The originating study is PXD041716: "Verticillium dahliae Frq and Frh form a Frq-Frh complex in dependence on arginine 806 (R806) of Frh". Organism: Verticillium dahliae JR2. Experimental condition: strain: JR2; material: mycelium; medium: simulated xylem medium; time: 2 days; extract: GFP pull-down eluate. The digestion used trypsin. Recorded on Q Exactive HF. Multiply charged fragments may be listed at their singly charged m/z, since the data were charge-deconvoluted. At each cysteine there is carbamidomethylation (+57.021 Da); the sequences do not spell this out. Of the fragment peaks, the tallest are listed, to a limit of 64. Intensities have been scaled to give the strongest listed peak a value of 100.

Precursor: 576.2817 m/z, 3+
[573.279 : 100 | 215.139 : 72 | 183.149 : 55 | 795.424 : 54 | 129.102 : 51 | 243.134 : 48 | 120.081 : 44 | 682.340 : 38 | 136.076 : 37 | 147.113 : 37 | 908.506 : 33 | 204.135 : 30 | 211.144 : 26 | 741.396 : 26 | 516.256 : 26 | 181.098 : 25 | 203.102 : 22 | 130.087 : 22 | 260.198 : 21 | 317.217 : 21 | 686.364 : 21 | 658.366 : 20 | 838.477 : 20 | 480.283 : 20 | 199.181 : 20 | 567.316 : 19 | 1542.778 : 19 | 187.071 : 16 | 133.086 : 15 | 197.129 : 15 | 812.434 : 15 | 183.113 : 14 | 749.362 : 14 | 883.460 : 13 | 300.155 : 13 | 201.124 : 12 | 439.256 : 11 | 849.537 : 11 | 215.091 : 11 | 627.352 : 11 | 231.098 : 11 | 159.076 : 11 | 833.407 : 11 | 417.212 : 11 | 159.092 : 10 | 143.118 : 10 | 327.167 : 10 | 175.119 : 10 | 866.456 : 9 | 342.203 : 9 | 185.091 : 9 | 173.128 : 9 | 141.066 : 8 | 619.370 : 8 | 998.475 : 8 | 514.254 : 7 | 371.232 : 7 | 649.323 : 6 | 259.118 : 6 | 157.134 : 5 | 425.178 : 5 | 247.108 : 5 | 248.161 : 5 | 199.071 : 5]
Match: IEGVDNTDAANFYLGK
Confidence: 99%
Lower-ranked matches: nothing close
Share of listed intensity explained: 36% | Backbone bonds with an ion: 11 of 15 | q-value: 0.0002 | Observed mass: 1725.823 Da
Explained peaks:
215.139 a2
129.102 y1-H2O
243.134 b2
120.081 immonium F
136.076 immonium Y
147.113 y1
204.135 y2
741.396 y6
130.087 y1-NH3
317.217 y3
480.283 y4
812.434 y7
883.460 y8
300.155 b3
627.352 y5
514.254 b5